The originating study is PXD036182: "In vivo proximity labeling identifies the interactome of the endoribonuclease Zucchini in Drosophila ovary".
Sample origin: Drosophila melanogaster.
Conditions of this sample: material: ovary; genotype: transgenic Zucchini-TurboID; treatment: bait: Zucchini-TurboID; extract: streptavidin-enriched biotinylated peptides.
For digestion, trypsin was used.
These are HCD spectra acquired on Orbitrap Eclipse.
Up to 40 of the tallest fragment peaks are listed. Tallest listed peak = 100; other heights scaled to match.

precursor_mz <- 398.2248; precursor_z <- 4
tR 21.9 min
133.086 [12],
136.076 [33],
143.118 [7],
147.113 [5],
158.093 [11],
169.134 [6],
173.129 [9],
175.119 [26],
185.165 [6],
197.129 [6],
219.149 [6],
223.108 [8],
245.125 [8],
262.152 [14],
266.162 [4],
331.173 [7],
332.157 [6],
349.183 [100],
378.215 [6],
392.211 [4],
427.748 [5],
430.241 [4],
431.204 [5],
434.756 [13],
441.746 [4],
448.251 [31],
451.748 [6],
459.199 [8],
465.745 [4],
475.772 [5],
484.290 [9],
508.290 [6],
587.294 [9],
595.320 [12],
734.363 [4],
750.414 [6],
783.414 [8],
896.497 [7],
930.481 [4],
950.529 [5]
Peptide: YSAHKPVIVFVSSR
Posterior probability: 0.99
Mods: none | Calculated mass: 1588.8726 Da | Mass error: -1.5 ppm | Intensity explained: 72% | Bonds covered: 9 of 13 | Protein match: U5 small nuclear ribonucleoprotein 200 kDa helicase (Brr2, Q9VUV9) | Protein positions: 1552-1565
Peak identities: 136.076 [imm(Y)], 158.093 [y1-NH3], 169.134 [PV-CO internal], 175.119 [y1], 197.129 [PV internal], 223.108 [a2], 245.125 [y2-NH3], 262.152 [y2], 266.162 [HK internal], 331.173 [y3-H2O], 332.157 [y3-NH3], 349.183 [y3], 392.211 [b7^2], 430.241 [y4-H2O], 431.204 [a4], 448.251 [y4], 459.199 [b4], 587.294 [b5], 595.320 [y5], 783.414 [b7], 896.497 [b8]